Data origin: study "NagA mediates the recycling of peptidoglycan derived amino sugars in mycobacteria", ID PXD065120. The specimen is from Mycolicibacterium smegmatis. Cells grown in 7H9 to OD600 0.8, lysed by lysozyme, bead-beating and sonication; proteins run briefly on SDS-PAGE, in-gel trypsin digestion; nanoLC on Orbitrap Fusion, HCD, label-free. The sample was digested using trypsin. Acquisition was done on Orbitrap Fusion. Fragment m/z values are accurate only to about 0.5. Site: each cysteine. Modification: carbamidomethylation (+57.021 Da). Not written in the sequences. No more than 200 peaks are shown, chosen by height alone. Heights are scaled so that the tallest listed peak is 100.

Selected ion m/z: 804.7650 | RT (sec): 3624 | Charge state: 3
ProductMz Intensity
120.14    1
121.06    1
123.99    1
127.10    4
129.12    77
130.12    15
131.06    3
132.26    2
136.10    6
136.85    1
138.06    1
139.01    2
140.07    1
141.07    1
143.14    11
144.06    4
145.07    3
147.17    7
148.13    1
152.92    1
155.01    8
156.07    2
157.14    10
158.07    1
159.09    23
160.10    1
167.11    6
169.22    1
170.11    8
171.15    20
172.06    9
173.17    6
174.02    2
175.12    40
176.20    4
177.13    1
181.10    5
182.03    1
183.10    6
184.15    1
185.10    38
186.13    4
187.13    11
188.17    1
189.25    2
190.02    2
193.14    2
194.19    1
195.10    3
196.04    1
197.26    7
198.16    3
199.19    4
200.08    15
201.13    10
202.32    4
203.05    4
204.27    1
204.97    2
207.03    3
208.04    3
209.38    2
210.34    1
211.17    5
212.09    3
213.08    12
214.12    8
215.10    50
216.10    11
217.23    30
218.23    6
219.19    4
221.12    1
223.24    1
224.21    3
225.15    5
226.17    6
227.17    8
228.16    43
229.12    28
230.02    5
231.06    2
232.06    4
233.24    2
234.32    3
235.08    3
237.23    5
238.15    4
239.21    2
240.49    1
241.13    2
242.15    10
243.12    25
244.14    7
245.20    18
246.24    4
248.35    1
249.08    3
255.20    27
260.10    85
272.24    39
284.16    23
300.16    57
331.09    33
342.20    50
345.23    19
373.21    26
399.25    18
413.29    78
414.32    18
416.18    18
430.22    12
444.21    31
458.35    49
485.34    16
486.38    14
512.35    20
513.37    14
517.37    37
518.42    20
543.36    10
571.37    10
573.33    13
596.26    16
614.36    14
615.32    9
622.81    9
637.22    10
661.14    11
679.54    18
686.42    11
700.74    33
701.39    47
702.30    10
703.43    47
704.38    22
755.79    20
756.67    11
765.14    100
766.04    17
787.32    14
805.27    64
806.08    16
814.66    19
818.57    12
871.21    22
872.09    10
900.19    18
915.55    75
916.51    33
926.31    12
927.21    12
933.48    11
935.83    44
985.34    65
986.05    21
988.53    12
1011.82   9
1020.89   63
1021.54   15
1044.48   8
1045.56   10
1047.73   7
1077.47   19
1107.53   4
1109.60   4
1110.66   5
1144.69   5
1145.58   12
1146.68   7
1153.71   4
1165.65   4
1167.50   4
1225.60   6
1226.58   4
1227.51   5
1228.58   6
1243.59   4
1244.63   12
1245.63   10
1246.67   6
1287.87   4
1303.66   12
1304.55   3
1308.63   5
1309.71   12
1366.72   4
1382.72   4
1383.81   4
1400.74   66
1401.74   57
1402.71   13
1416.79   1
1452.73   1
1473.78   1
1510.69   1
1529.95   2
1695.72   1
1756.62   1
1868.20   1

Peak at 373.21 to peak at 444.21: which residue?
A gap of 71.00 fits alanine (A), residue mass 71.04.

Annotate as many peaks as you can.
ion	m/z
y1	175.12
y4	517.37
y6	703.43
y7	818.57
y8	915.55
y8²⁺	458.35
y9	1044.48
y10	1145.58
y10²⁺	573.33
y12	1303.66
y13	1400.74
y13²⁺	700.74
y14²⁺	765.14
y15²⁺	814.66
y16²⁺	871.21
y17²⁺	935.83
y18²⁺	985.34
y19²⁺	1020.89
y20²⁺	1077.47
b2	129.12
b3	260.10
b4	373.21
b5	444.21
b6	543.36
b6²⁺	272.24
b11	1109.60
y1-H2O	157.14
y5-H2O	614.36
y6-NH3	686.42
y13-H2O	1382.72
b3-H2O	242.15
b22-H2O²⁺	1110.66
a3	232.06
a4	345.23
y6 iso1	704.38
y8 iso1	916.51
y10 iso1	1146.68
y12 iso1	1304.55
y13-H2O iso1	1383.81
y13 iso1	1401.74

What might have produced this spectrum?
GAMIAVELVKPGTTEPDADLTKR (0.99)

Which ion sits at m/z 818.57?
Assignment for m/z 818.57: y7, i.e. the last 7 residues (DADLTKR), charge 1+.

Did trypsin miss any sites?
No cut occurred after K22, so the count is 1.

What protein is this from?
4-aminobutyrate aminotransferase (gabT, I7FWM6), residues 376 to 398.

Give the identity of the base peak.
m/z 765.14 corresponds to y14²⁺, i.e. the last 14 residues (KPGTTEPDADLTKR), charge 2+.